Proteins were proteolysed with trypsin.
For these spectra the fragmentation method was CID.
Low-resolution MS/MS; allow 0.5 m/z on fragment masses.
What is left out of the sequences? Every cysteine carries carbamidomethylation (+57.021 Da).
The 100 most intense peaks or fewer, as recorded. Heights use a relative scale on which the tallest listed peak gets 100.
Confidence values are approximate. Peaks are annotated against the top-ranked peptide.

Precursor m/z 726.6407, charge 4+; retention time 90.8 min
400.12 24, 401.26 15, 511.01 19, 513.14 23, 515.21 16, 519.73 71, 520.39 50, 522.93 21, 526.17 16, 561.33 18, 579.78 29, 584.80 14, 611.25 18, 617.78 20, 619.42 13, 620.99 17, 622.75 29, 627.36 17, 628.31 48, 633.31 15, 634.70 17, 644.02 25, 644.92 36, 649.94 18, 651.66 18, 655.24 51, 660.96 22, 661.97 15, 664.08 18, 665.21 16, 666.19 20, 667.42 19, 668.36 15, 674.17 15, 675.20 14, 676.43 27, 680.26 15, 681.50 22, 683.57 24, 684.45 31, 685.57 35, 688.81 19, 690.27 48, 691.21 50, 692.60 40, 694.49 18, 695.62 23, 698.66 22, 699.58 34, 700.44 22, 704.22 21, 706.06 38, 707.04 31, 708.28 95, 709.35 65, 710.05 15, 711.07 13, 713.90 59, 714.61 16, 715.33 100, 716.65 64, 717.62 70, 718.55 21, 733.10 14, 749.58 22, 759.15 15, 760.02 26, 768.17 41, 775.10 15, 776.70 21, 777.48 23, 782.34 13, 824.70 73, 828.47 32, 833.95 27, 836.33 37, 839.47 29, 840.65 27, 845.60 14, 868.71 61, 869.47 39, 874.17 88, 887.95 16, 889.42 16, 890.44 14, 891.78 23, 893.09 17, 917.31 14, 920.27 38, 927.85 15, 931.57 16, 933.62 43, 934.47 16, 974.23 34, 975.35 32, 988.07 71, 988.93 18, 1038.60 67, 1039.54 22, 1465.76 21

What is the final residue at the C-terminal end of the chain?
K (lysine).

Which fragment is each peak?
y4 400.12 | y5 +L 513.14 | y6 +D 628.31 | y7 +S 715.33 | y8 +L 828.47 | y10 +PL 1038.60 | y10++ 519.73 | b12++ 627.36 | b14 +LV 1465.76 | b17++ +SIA 868.71 | b18++ +E 933.62 | y10 iso1 1039.54

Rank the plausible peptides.
MVLAASGLEHDELVSIAEPLLSDLPGVK, 0.99

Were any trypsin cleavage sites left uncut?
None were missed.

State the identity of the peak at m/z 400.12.
The annotation at m/z 400.12 is y4, which stands for the last 4 residues (PGVK), charge 1+.